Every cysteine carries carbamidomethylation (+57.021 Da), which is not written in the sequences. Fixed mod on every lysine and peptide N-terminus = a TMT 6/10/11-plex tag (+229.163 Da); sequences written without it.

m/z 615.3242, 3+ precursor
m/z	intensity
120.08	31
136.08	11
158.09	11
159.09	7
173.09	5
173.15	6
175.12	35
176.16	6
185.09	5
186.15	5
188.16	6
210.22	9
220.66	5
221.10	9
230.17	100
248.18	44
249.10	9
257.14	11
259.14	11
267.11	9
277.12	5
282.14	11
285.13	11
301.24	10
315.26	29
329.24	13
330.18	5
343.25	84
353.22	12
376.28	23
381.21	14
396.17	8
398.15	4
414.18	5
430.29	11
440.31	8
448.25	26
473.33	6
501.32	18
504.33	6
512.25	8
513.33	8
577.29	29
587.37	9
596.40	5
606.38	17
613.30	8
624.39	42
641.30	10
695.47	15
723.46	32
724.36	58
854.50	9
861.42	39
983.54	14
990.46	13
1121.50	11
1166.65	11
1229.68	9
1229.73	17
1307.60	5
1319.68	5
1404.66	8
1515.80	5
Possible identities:
1) LPPSVMEHFETATR [confident]
Formula: C79[13C]4H131N20[15N]O24S
Calculated monoisotopic mass: 1842.9501 Da
Intensity explained: 73%
Bonds covered: 11 of 13
Cleavage: one end was not made by the enzyme
Order not fixed by the main ion series: T11-T13
Peak labels:
- imm(F), 120.08
- y1-NH3, 158.09
- internal TA, 173.09
- y1, 175.12
- internal PS, 185.09
- tag ion, 230.17
- internal EH-H2O, 249.10
- internal HF-CO, 257.14
- y2-NH3, 259.14
- internal EH, 267.11
- internal FE, 277.12
- internal PPS, 282.14
- internal HF, 285.13
- a1, 315.26
- y3-NH3, 330.18
- b1, 343.25
- internal PPSV, 381.21
- internal EHF-H2O, 396.17
- internal MEH, 398.15
- internal EHF, 414.18
- b2, 440.31
- y4, 448.25
- internal PPSVM, 512.25
- y5, 577.29
- a4, 596.40
- b4-H2O, 606.38
- b4, 624.39
- internal PPSVME, 641.30
- a5, 695.47
- b5, 723.46
- y6, 724.36
- b6, 854.50
- y7, 861.42
- b7, 983.54
- y8, 990.46
- y9, 1121.50
- y11, 1307.60
- y12, 1404.66

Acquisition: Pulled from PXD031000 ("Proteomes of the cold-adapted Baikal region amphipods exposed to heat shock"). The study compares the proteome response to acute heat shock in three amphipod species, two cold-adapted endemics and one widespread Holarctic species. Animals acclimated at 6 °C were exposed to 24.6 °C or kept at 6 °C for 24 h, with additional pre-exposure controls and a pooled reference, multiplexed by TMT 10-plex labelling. The digest was prepared with trypsin. Note that the instrument was Q Exactive. The software merged each recognised isotope cluster into one peak at charge 1.